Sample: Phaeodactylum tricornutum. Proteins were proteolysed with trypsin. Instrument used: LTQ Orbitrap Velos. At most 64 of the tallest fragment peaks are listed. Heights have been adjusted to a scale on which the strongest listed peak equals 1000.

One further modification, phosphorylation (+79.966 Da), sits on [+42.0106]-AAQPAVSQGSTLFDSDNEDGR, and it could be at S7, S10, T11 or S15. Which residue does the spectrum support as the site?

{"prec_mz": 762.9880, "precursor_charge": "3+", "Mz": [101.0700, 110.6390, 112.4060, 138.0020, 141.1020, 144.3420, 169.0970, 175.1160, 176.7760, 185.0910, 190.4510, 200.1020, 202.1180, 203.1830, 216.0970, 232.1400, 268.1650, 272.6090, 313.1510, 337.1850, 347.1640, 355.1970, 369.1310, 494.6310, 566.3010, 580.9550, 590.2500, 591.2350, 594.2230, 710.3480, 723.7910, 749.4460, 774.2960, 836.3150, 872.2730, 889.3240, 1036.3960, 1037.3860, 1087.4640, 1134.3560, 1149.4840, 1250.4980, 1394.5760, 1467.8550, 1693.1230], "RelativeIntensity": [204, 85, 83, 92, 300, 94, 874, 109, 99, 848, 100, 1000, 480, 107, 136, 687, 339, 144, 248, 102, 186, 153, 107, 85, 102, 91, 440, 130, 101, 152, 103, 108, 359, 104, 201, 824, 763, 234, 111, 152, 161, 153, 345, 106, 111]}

What is seen for y7 at 872.2730 and y9 at 1134.3560 fits S15 and does not fit T11. Placement on S15 fits y7 at 872.2730 and y9 at 1134.3560; placement on S10 does not. S15, not S7, is consistent with y7 at 872.2730 and y9 at 1134.3560. S15 is the site: [+42.0106]-AAQPAVSQGSTLFDS[+79.9663]DNEDGR.

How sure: 0.99
Ion assignments:
m/z 200.1020: int. AQ
m/z 169.0970: int. PA
m/z 185.0910: b2
m/z 889.3240: y8-H3PO4
m/z 1036.3960: y9-H3PO4
m/z 232.1400: y2
m/z 590.2500: y5
m/z 774.2960: y7-H3PO4
m/z 1394.5760: y13-H3PO4
m/z 268.1650: int. PAV
m/z 141.1020: int. PA-CO
m/z 313.1510: b3
m/z 101.0700: imm Q
m/z 872.2730: y7
m/z 347.1640: y3
m/z 1149.4840: y10-H3PO4
m/z 355.1970: int. PAVS
m/z 1250.4980: y11-H3PO4
m/z 1134.3560: y9
m/z 216.0970: int. SQ
m/z 1087.4640: y20^2+
m/z 175.1160: y1